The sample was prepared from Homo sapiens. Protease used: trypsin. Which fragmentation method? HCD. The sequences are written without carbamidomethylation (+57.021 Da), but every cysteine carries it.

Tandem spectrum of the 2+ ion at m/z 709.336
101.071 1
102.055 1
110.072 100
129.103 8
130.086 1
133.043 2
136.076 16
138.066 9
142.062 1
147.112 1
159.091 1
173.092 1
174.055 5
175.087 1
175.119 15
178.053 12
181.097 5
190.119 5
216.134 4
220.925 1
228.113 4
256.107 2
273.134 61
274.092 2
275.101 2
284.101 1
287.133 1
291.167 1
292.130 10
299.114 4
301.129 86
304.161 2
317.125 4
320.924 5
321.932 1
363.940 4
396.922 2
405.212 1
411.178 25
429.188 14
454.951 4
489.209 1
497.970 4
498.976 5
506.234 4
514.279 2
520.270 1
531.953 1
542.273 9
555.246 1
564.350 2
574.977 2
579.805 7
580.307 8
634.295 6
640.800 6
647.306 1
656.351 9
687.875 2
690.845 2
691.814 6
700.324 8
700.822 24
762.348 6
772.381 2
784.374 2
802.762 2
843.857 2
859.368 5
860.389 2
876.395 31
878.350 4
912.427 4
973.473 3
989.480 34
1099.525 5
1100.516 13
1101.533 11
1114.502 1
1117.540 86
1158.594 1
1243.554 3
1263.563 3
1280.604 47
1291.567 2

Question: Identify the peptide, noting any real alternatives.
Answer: HYQINQQW[Oxidation]ER, probability 0.90

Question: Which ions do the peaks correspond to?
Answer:
110.072 imm. H
1117.540 y(8)
301.129 b(2)
273.134 a(2)
1280.604 y(9)
989.480 y(7)
876.395 y(6)
411.178 b(3)-H2O
700.822 p-NH3++
136.076 imm. Y
175.119 y(1)
429.188 b(3)
1100.516 y(8)-NH3
292.130 int(YQ)
542.273 b(4)
700.324 p-H2O++
634.295 y(4)
762.348 y(5)
640.800 y(9)++
1099.525 y(8)-H2O
859.368 y(6)-NH3
912.427 b(7)
506.234 y(3)
1263.563 y(9)-NH3
1243.554 b(9)
514.279 a(4)
784.374 b(6)
304.161 y(2)
287.133 y(2)-NH3
405.212 int(YQI)
101.071 imm. Q
1114.502 b(8)
489.209 y(3)-NH3
102.055 imm. E
159.091 imm. W